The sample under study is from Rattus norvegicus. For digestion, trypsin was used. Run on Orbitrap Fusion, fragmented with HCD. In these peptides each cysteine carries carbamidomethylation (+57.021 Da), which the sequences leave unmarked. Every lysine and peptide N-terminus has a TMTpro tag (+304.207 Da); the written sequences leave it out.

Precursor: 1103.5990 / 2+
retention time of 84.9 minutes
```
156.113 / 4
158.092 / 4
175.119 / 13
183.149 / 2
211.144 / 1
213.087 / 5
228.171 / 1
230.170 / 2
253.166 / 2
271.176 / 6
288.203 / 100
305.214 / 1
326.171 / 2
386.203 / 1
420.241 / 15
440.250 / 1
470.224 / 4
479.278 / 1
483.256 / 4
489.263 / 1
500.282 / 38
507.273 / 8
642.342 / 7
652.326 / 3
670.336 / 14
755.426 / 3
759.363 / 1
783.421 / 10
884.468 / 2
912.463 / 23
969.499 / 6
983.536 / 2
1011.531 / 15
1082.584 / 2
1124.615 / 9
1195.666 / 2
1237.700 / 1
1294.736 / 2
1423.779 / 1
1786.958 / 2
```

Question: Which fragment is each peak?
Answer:
  158.092 y_1-NH3
  175.119 y_1
  183.149 int LP-CO
  211.144 int LP
  213.087 int DP
  271.176 y_2-NH3
  288.203 y_2
  305.214 tag ion
  326.171 int PDL
  386.203 y_3-NH3
  420.241 b_1
  470.224 int PLGSD
  479.278 a_2
  483.256 y_4-NH3
  489.263 b_2-H2O
  500.282 y_4
  507.273 b_2
  642.342 a_3
  652.326 b_3-H2O
  670.336 b_3
  755.426 a_4
  759.363 y_7
  783.421 b_4
  884.468 a_5
  912.463 b_5
  969.499 y_9
  983.536 a_6
  1011.531 b_6
  1082.584 y_10
  1124.615 b_7
  1195.666 y_11
  1237.700 b_8
  1294.736 y_12
  1423.779 y_13
  1786.958 y_16

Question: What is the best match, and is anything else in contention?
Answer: {"DSYIEVLLPLGSDPDLR": "near certain, 99%"}

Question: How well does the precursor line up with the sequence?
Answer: The m/z should be 1103.6000 in theory, so the error is -0.9 ppm.